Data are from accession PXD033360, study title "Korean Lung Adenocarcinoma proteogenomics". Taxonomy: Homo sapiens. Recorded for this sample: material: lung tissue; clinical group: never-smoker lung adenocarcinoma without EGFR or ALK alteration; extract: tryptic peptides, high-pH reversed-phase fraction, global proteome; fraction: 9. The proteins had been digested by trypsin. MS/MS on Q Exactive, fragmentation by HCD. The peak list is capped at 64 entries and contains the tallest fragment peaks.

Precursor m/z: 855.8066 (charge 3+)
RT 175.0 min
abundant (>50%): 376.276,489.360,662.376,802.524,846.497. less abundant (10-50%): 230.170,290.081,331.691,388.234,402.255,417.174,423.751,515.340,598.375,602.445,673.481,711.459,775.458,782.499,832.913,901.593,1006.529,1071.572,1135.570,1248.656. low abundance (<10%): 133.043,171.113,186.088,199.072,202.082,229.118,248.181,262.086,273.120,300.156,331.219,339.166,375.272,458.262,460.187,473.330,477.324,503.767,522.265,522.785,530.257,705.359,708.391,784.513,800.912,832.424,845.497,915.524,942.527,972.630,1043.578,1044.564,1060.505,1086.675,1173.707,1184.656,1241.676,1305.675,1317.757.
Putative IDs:
1. [TMT6plex]-TALM[Oxidation]LAC[Carbamidomethyl]EIGSSNAVEALIK[TMT6plex] (99%)
Molecular formula: C105[13C]8H195N25[15N]2O35S2; Share of listed intensity explained: 77%; Precursor neutral mass: 2564.398 Da
Identified fragments: [(133.043, "immonium C(cam)"), (171.113, "IG internal"), (186.088, "NA internal"), (202.082, "SN internal"), (229.118, "VE internal"), (230.170, "tag ion"), (262.086, "C[Carbamidomethyl]E-CO internal"), (273.120, "SNA internal"), (290.081, "C[Carbamidomethyl]E internal"), (300.156, "EIG internal"), (331.219, "b1"), (376.276, "y1"), (402.255, "b2"), (460.187, "C[Carbamidomethyl]EIG internal"), (489.360, "y2"), (515.340, "b3"), (598.375, "b4-CH4SO"), (602.445, "y3"), (662.376, "b4"), (673.481, "y4"), (711.459, "b5-CH4SO"), (775.458, "b5"), (782.499, "b6-CH4SO"), (784.513, "y5-H2O"), (802.524, "y5"), (846.497, "b6"), (901.593, "y6"), (942.527, "b7-CH4SO"), (972.630, "y7"), (1006.529, "b7"), (1071.572, "b8-CH4SO"), (1086.675, "y8"), (1135.570, "b8"), (1173.707, "y9"), (1184.656, "b9-CH4SO"), (1241.676, "b10-CH4SO"), (1248.656, "b9"), (1305.675, "b10"), (1317.757, "y11")]